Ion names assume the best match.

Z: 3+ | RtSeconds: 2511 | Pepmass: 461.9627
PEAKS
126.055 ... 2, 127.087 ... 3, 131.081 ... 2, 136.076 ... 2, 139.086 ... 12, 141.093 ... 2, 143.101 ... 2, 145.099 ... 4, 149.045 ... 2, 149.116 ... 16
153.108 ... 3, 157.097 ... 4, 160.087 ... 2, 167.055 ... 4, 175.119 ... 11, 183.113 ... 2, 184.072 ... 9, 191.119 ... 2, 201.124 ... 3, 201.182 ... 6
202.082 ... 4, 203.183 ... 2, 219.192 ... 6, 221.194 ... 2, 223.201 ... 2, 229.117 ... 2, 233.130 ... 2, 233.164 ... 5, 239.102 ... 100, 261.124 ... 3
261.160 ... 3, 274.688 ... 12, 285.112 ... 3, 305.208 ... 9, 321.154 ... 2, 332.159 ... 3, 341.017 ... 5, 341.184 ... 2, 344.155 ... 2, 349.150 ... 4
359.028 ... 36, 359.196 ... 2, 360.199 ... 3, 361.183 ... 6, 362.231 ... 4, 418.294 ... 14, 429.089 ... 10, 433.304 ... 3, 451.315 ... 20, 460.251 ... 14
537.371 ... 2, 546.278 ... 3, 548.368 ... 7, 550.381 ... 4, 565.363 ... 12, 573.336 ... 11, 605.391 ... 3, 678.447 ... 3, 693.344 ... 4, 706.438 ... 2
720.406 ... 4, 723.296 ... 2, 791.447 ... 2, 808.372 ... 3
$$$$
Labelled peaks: 451.315 [y1+], 548.368 [y2+], 274.688 [y2++], 605.391 [y3+], 706.438 [y4+], 418.294 [b1+], 565.363 [b2+], 678.447 [b3+], 433.304 [y1-H2O+], 537.371 [a2+]
Match: [iTRAQ8plex]-IFLTGPK[iTRAQ8plex]
How sure: firm
Chemical formula: C52[13C]14H110N14[15N]2O15 | Calculated monoisotopic mass: 1382.8747 Da | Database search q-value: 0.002 | Residues whose order the peaks leave open: none

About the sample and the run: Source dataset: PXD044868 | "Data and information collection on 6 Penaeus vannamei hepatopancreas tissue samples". Source species: Penaeus vannamei. The protease here was trypsin. MS instrument: Q Exactive HF.